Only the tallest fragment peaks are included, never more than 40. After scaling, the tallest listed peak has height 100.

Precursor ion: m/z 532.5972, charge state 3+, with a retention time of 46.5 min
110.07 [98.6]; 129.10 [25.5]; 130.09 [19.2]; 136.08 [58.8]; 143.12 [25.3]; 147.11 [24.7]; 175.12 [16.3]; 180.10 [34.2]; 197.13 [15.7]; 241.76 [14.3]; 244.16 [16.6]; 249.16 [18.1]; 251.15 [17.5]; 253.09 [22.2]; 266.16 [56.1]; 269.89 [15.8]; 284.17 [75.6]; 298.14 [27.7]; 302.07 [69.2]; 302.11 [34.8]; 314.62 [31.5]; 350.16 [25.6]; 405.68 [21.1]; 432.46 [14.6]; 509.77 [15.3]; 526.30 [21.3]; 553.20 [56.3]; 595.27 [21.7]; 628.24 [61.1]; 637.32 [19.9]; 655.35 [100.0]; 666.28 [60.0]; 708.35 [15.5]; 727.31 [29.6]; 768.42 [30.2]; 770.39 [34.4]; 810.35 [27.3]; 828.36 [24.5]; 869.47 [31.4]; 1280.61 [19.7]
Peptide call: LM[Oxidation]DHDVTLEEIHK - very high, 99%
Molecular formula: C68H110N18O24S
Calculated monoisotopic mass: 1594.7661 Da
Share of listed intensity explained: 56%
Bond coverage: 7 of 12
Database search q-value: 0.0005
Precursor neutral mass: 1594.770 Da
Residues whose order the peaks leave open: L1-D5, E10-I11
Peak assignments: 147.11 = y1 | 284.17 = y2 | 526.30 = y4 | 655.35 = y5 | 768.42 = y6 | 869.47 = y7 | 628.24 = b5 | 314.62 = b5++ | 727.31 = b6 | 828.36 = b7 | 129.10 = y1-H2O | 130.09 = y1-NH3 | 266.16 = y2-H2O | 637.32 = y5-H2O | 197.13 = b2-CH4SO | 810.35 = b7-H2O | 405.68 = b7-H2O++ | 251.15 = int(IH) | 253.09 = int(DH) | 110.07 = immonium H

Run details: The sample is from Arabidopsis thaliana. Tissues homogenized, trypsin digested; full proteome fractionated by hydrophilic strong anion exchange (24 fractions), phosphopeptides IMAC-enriched and basic RP fractionated; native SEC (Superose 6, 80 fractions); DDA on Q Exactive HF. The sample: strain: Columbia-0; genotype: wild type. The protein sample was treated with trypsin for digestion. Fragment spectra were generated by HCD and measured on Q Exactive HF.